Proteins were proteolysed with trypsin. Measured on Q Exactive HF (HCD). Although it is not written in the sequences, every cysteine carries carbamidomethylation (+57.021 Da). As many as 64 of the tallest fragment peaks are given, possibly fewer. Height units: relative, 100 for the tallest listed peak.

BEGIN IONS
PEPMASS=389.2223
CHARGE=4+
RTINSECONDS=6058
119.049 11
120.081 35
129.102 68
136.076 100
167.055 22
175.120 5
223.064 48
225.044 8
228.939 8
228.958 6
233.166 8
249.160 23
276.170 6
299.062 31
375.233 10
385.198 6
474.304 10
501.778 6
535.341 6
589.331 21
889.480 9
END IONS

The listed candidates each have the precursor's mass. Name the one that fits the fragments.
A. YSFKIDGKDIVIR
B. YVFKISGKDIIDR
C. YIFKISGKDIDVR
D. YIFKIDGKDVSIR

D, namely YIFKIDGKDVSIR. Ion types: b and y; matched: 1 for A, 1 for B, 3 for C and 6 for D.

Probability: 0.99
Fragment assignments: 120.081 Imm-F | 136.076 Imm-Y | 175.120 y1 | 249.160 a2 | 276.170 internal FK | 375.233 y3 | 474.304 y4 | 501.778 y9 2+ | 589.331 y5 | 889.480 y8